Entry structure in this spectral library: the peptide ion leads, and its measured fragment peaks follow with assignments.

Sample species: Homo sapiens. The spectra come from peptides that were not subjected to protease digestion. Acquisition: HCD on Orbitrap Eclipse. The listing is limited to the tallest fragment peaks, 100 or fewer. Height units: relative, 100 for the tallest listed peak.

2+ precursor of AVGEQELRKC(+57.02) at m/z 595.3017
123.987=3%
129.063=2%
129.102=5%
141.066=2%
143.117=36% (a2)
145.885=2%
159.076=4%
171.112=12% (b2)
178.054=7%
179.049=7% (y1)
181.542=5%
181.575=5%
187.071=4%
192.086=6%
210.025=100%
210.070=5%
212.021=36%
226.117=6%
228.133=6% (b3)
255.108=16%
258.105=4%
268.179=3%
272.132=6%
283.175=4%
298.141=5%
307.141=4% (y2)
315.129=4% (internal GEQ)
355.163=5%
377.312=2%
408.706=5% (y6-NH3^2)
417.219=4% (y6^2)
444.182=3%
457.245=3%
463.238=7% (y3)
464.229=5%
473.247=4%
495.776=5%
510.251=26% (y8^2)
511.245=4%
530.277=5%
536.266=5%
536.794=8%
537.287=14%
544.270=8%
544.775=11%
552.788=5%
553.287=8%
554.300=18%
559.782=7% (y9^2)
576.323=11% (y4)
577.294=4%
579.297=4%
586.296=7% (precursor-H2O^2)
586.784=4% (precursor-NH3^2)
655.382=4%
688.364=4%
705.362=11% (y5)
716.346=6%
816.412=7% (y6-NH3)
817.396=4%
833.426=20% (y6)
841.440=9%
916.450=6%
962.459=4% (y7)
1011.579=4%
1019.488=46% (y8)
Probability correct: 0.99